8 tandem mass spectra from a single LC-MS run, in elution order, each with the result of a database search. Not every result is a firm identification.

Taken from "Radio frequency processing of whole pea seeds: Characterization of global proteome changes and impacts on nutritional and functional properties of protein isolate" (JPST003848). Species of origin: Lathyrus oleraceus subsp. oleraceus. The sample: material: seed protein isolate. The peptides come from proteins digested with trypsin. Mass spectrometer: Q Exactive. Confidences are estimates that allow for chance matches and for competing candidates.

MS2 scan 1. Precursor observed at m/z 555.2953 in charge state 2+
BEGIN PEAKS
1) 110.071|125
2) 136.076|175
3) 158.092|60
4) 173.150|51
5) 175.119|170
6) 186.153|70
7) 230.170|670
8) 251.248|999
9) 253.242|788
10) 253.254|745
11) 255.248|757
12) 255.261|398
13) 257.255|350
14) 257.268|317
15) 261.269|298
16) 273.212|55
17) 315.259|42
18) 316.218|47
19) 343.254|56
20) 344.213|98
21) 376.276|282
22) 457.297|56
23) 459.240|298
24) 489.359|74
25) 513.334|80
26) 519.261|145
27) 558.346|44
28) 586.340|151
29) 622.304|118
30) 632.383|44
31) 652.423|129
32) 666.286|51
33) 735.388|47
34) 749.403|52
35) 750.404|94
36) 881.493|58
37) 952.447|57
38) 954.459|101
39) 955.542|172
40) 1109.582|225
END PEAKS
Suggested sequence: [+229.1629]-LTSTECAR
Posterior probability: 70%
Runners-up: none
Peaks accounted for:
BEGIN PEAKS
1) 110.071|125 (none)
2) 136.076|175 (none)
3) 158.092|60 (y1-17)
4) 173.150|51 (none)
5) 175.119|170 (y1)
6) 186.153|70 (none)
7) 230.170|670 (cleaved tag)
8) 251.248|999 (none)
9) 253.242|788 (none)
10) 253.254|745 (none)
11) 255.248|757 (none)
12) 255.261|398 (none)
13) 257.255|350 (none)
14) 257.268|317 (none)
15) 261.269|298 (none)
16) 273.212|55 (none)
17) 315.259|42 (a1)
18) 316.218|47 (none)
19) 343.254|56 (b1)
20) 344.213|98 (none)
21) 376.276|282 (none)
22) 457.297|56 (none)
23) 459.240|298 (none)
24) 489.359|74 (none)
25) 513.334|80 (none)
26) 519.261|145 (none)
27) 558.346|44 (none)
28) 586.340|151 (none)
29) 622.304|118 (none)
30) 632.383|44 (b4)
31) 652.423|129 (none)
32) 666.286|51 (y6)
33) 735.388|47 (none)
34) 749.403|52 (none)
35) 750.404|94 (none)
36) 881.493|58 (none)
37) 952.447|57 (none)
38) 954.459|101 (none)
39) 955.542|172 (none)
40) 1109.582|225 (parent)
END PEAKS

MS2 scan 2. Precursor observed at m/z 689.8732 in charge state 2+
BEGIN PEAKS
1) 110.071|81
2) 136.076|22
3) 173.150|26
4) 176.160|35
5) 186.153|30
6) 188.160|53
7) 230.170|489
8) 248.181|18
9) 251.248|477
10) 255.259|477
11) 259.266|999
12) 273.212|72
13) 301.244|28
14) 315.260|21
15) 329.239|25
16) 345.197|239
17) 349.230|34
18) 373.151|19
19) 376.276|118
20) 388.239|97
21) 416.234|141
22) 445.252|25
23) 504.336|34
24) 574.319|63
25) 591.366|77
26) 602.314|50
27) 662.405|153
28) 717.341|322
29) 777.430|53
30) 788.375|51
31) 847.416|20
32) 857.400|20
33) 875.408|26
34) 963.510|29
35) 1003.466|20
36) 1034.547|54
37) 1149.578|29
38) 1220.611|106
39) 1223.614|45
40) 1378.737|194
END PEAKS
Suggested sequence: [+229.1629]-N[+0.9840]AWDASQK[+229.1629]
Posterior probability: 99%
Runners-up: none
Mass error: +1.8 ppm
Intensity explained: 47%
Bonds covered: 7 of 7
Peaks accounted for:
BEGIN PEAKS
1) 110.071|81 (none)
2) 136.076|22 (none)
3) 173.150|26 (none)
4) 176.160|35 (none)
5) 186.153|30 (none)
6) 188.160|53 (none)
7) 230.170|489 (cleaved tag)
8) 248.181|18 (none)
9) 251.248|477 (none)
10) 255.259|477 (none)
11) 259.266|999 (none)
12) 273.212|72 (none)
13) 301.244|28 (none)
14) 315.260|21 (none)
15) 329.239|25 (none)
16) 345.197|239 (b1)
17) 349.230|34 (none)
18) 373.151|19 (internal AWD)
19) 376.276|118 (y1)
20) 388.239|97 (a2)
21) 416.234|141 (b2)
22) 445.252|25 (none)
23) 504.336|34 (y2)
24) 574.319|63 (a3)
25) 591.366|77 (y3)
26) 602.314|50 (b3)
27) 662.405|153 (y4)
28) 717.341|322 (b4)
29) 777.430|53 (y5)
30) 788.375|51 (b5)
31) 847.416|20 (a6)
32) 857.400|20 (b6-18)
33) 875.408|26 (b6)
34) 963.510|29 (y6)
35) 1003.466|20 (b7)
36) 1034.547|54 (y7)
37) 1149.578|29 (none)
38) 1220.611|106 (none)
39) 1223.614|45 (none)
40) 1378.737|194 (parent)
END PEAKS

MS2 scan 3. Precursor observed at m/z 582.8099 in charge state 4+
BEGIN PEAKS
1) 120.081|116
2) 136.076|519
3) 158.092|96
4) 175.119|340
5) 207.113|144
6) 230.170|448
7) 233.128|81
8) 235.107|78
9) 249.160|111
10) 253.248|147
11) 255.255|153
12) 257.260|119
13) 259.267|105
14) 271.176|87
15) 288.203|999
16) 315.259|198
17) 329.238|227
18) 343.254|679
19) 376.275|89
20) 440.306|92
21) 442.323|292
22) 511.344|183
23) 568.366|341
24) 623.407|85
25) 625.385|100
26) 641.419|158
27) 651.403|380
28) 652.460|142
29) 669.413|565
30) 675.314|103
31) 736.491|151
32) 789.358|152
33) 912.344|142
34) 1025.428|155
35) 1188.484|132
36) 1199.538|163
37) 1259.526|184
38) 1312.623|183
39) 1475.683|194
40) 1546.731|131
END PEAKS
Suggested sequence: [+229.1629]-LPAGTIAYLANRDDNED[-18.0106]LR
Posterior probability: 25%
Runners-up: [+229.1629]-LPAGTIAYLANRD[-18.0106]DNEDLR (confidence 25%); [+229.1629]-LPAGTIAYLANRDD[-18.0106]NEDLR (confidence 25%); [+229.1629]-LPAGTIAYLANRDDNE[-18.0106]DLR (confidence 10%)
Peaks accounted for (top candidate):
BEGIN PEAKS
1) 120.081|116 (none)
2) 136.076|519 (immonium Y)
3) 158.092|96 (y1-17)
4) 175.119|340 (y1)
5) 207.113|144 (internal AY-28)
6) 230.170|448 (cleaved tag)
7) 233.128|81 (none)
8) 235.107|78 (internal AY)
9) 249.160|111 (none)
10) 253.248|147 (none)
11) 255.255|153 (none)
12) 257.260|119 (none)
13) 259.267|105 (none)
14) 271.176|87 (y2-17)
15) 288.203|999 (y2)
16) 315.259|198 (a1)
17) 329.238|227 (none)
18) 343.254|679 (b1)
19) 376.275|89 (none)
20) 440.306|92 (b2)
21) 442.323|292 (none)
22) 511.344|183 (b3)
23) 568.366|341 (b4)
24) 623.407|85 (none)
25) 625.385|100 (none)
26) 641.419|158 (a5)
27) 651.403|380 (b5-18)
28) 652.460|142 (none)
29) 669.413|565 (b5)
30) 675.314|103 (none)
31) 736.491|151 (none)
32) 789.358|152 (none)
33) 912.344|142 (none)
34) 1025.428|155 (none)
35) 1188.484|132 (none)
36) 1199.538|163 (y10)
37) 1259.526|184 (none)
38) 1312.623|183 (y11)
39) 1475.683|194 (y12)
40) 1546.731|131 (y13)
END PEAKS

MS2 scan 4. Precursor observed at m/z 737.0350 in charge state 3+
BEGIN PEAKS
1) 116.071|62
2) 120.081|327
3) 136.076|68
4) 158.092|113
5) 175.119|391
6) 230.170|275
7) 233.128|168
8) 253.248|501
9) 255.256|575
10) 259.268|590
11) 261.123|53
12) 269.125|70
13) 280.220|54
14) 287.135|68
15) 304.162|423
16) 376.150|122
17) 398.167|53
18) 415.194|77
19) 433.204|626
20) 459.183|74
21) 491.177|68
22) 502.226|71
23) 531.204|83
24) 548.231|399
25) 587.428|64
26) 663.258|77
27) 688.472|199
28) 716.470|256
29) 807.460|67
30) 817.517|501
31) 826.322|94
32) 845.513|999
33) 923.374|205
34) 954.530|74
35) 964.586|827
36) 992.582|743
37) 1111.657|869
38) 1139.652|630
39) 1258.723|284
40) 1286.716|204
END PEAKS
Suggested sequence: [+229.1629]-K[+229.1629]EEFFFPYDN[+0.9840]EER
Posterior probability: 99%
Runners-up: none
Mass error: +2.3 ppm
Intensity explained: 81%
Bonds covered: 12 of 12
Peaks accounted for:
BEGIN PEAKS
1) 116.071|62 (none)
2) 120.081|327 (immonium F)
3) 136.076|68 (immonium Y)
4) 158.092|113 (y1-17)
5) 175.119|391 (y1)
6) 230.170|275 (cleaved tag)
7) 233.128|168 (internal PY-28)
8) 253.248|501 (none)
9) 255.256|575 (none)
10) 259.268|590 (none)
11) 261.123|53 (internal PY)
12) 269.125|70 (none)
13) 280.220|54 (none)
14) 287.135|68 (y2-17)
15) 304.162|423 (y2)
16) 376.150|122 (internal PYD)
17) 398.167|53 (none)
18) 415.194|77 (y3-18)
19) 433.204|626 (y3)
20) 459.183|74 (none)
21) 491.177|68 (internal PYDN[+0.9840])
22) 502.226|71 (none)
23) 531.204|83 (y4-17)
24) 548.231|399 (y4)
25) 587.428|64 (b1)
26) 663.258|77 (y5)
27) 688.472|199 (a2)
28) 716.470|256 (b2)
29) 807.460|67 (none)
30) 817.517|501 (a3)
31) 826.322|94 (y6)
32) 845.513|999 (b3)
33) 923.374|205 (y7)
34) 954.530|74 (none)
35) 964.586|827 (a4)
36) 992.582|743 (b4)
37) 1111.657|869 (a5)
38) 1139.652|630 (b5)
39) 1258.723|284 (a6)
40) 1286.716|204 (b6)
END PEAKS

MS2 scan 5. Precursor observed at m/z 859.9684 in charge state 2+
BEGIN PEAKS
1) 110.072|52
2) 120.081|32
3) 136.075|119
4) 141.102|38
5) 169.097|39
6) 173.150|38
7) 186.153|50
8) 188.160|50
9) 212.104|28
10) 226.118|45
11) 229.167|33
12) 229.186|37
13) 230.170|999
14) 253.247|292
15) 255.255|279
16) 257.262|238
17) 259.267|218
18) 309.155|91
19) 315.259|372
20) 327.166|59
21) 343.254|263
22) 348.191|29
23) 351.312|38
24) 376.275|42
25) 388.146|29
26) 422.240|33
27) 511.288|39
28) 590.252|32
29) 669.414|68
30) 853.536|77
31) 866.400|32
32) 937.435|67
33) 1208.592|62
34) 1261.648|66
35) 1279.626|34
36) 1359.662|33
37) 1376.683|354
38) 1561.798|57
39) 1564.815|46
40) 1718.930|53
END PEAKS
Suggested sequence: [+229.1629]-LPAGTIAYLANRDD
Posterior probability: 99%
Runners-up: none
Mass error: +1.2 ppm
Intensity explained: 61%
Bonds covered: 7 of 13
Cleavage: one end was not made by the enzyme
Peaks accounted for:
BEGIN PEAKS
1) 110.072|52 (none)
2) 120.081|32 (none)
3) 136.075|119 (immonium Y)
4) 141.102|38 (none)
5) 169.097|39 (none)
6) 173.150|38 (none)
7) 186.153|50 (none)
8) 188.160|50 (none)
9) 212.104|28 (none)
10) 226.118|45 (internal PAG)
11) 229.167|33 (none)
12) 229.186|37 (none)
13) 230.170|999 (cleaved tag)
14) 253.247|292 (none)
15) 255.255|279 (none)
16) 257.262|238 (none)
17) 259.267|218 (none)
18) 309.155|91 (none)
19) 315.259|372 (a1)
20) 327.166|59 (internal PAGT)
21) 343.254|263 (b1)
22) 348.191|29 (internal IAY)
23) 351.312|38 (none)
24) 376.275|42 (none)
25) 388.146|29 (y3-17)
26) 422.240|33 (none)
27) 511.288|39 (internal PAGTIA)
28) 590.252|32 (y5)
29) 669.414|68 (b5)
30) 853.536|77 (b7)
31) 866.400|32 (y7)
32) 937.435|67 (y8)
33) 1208.592|62 (y11)
34) 1261.648|66 (none)
35) 1279.626|34 (y12)
36) 1359.662|33 (y13-17)
37) 1376.683|354 (y13)
38) 1561.798|57 (none)
39) 1564.815|46 (none)
40) 1718.930|53 (parent)
END PEAKS

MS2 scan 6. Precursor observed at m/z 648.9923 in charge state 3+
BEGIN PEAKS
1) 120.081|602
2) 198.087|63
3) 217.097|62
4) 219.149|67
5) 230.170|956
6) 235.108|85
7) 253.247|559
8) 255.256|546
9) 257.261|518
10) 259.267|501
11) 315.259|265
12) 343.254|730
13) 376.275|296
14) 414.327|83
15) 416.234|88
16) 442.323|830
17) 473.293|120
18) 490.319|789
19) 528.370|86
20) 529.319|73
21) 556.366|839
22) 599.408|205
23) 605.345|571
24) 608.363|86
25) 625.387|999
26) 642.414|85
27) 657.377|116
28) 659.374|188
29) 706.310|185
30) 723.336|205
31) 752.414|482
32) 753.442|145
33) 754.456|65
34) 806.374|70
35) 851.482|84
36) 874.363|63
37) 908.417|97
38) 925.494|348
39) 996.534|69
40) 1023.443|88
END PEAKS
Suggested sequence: not identified

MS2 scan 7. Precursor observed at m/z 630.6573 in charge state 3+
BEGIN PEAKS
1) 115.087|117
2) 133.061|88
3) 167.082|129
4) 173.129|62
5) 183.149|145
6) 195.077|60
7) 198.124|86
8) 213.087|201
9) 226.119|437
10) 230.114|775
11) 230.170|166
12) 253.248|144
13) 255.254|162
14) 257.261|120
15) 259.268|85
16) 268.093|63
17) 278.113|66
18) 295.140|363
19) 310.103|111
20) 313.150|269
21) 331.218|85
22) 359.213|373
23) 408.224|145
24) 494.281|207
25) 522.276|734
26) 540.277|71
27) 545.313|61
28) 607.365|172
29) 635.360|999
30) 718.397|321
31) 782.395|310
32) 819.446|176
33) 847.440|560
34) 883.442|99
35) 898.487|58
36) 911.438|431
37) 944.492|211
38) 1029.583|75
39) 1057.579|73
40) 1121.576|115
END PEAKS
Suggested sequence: [+229.1629]-EYLM[+15.9949]EPLPQSINPN
Posterior probability: 99%
Runners-up: none
Mass error: +3.0 ppm
Intensity explained: 80%
Bonds covered: 8 of 13
Cleavage: one end was not made by the enzyme
Peaks accounted for:
BEGIN PEAKS
1) 115.087|117 (none)
2) 133.061|88 (y1)
3) 167.082|129 (none)
4) 173.129|62 (none)
5) 183.149|145 (none)
6) 195.077|60 (none)
7) 198.124|86 (internal PQ-28)
8) 213.087|201 (y2-17)
9) 226.119|437 (internal PQ)
10) 230.114|775 (y2)
11) 230.170|166 (cleaved tag)
12) 253.248|144 (none)
13) 255.254|162 (none)
14) 257.261|120 (none)
15) 259.268|85 (none)
16) 268.093|63 (none)
17) 278.113|66 (none)
18) 295.140|363 (internal PQS-18)
19) 310.103|111 (none)
20) 313.150|269 (internal PQS)
21) 331.218|85 (a1)
22) 359.213|373 (b1)
23) 408.224|145 (none)
24) 494.281|207 (a2)
25) 522.276|734 (b2)
26) 540.277|71 (internal PQSIN)
27) 545.313|61 (none)
28) 607.365|172 (a3)
29) 635.360|999 (b3)
30) 718.397|321 (b4-64)
31) 782.395|310 (b4)
32) 819.446|176 (none)
33) 847.440|560 (b5-64)
34) 883.442|99 (a5)
35) 898.487|58 (none)
36) 911.438|431 (b5)
37) 944.492|211 (b6-64)
38) 1029.583|75 (none)
39) 1057.579|73 (b7-64)
40) 1121.576|115 (b7)
END PEAKS

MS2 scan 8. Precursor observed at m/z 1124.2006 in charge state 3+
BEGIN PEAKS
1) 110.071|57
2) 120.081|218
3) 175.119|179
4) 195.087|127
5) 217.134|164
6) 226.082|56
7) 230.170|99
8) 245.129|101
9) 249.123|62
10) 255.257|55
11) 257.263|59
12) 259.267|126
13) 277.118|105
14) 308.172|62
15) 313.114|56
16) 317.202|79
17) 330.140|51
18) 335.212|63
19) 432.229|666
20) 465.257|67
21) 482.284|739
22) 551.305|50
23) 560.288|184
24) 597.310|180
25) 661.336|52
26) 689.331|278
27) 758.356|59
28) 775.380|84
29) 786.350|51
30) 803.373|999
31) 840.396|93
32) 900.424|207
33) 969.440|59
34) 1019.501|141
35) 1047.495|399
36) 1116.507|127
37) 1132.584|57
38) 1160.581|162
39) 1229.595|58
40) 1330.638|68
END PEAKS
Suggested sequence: [+229.1629]-SDQENPFIFESNQFQTLFENEN[+0.9840]GHIR
Posterior probability: 99%
Runners-up: none
Mass error: +1.7 ppm
Intensity explained: 92%
Bonds covered: 16 of 25
Peaks accounted for:
BEGIN PEAKS
1) 110.071|57 (immonium H)
2) 120.081|218 (immonium F)
3) 175.119|179 (y1)
4) 195.087|127 (internal GH)
5) 217.134|164 (internal PF-28)
6) 226.082|56 (none)
7) 230.170|99 (cleaved tag)
8) 245.129|101 (internal PF)
9) 249.123|62 (internal FE-28)
10) 255.257|55 (none)
11) 257.263|59 (none)
12) 259.267|126 (none)
13) 277.118|105 (internal FE)
14) 308.172|62 (internal GHI)
15) 313.114|56 (none)
16) 317.202|79 (b1)
17) 330.140|51 (internal SNQ)
18) 335.212|63 (none)
19) 432.229|666 (b2)
20) 465.257|67 (y4-17)
21) 482.284|739 (y4)
22) 551.305|50 (none)
23) 560.288|184 (b3)
24) 597.310|180 (y5)
25) 661.336|52 (a4)
26) 689.331|278 (b4)
27) 758.356|59 (none)
28) 775.380|84 (a5)
29) 786.350|51 (b5-17)
30) 803.373|999 (b5)
31) 840.396|93 (y7)
32) 900.424|207 (b6)
33) 969.440|59 (y8)
34) 1019.501|141 (a7)
35) 1047.495|399 (b7)
36) 1116.507|127 (y9)
37) 1132.584|57 (a8)
38) 1160.581|162 (b8)
39) 1229.595|58 (y10)
40) 1330.638|68 (y11)
END PEAKS